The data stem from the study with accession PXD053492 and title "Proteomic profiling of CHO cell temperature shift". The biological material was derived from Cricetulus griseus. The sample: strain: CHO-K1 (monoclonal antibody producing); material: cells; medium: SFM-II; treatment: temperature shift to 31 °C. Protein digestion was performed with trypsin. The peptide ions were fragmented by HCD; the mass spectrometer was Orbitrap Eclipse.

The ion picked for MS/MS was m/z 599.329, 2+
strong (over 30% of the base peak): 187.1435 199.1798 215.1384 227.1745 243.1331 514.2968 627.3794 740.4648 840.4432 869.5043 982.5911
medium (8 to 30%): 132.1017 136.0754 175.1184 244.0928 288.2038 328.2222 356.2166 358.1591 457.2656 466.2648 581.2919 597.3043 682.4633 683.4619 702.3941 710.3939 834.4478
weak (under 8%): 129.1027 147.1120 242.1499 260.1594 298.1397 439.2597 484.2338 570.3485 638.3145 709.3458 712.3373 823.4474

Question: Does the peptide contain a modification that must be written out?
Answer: No reportable modification.

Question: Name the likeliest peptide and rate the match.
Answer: IIMPPSALDQL - 0.99

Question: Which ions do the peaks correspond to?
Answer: y(1) at 132.1017 | a(2) at 199.1798 | b(2) at 227.1745 | y(2)-H2O at 242.1499 | y(2)-NH3 at 243.1331 | y(2) at 260.1594 | y(3)-NH3 at 358.1591 | PPSAL internal at 466.2648 | PPSALD internal at 581.2919 | b(7) at 710.3939 | y(8) at 840.4432

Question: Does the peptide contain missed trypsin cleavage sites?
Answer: No missed cleavages.

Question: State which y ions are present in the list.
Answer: y1, y2 and y8.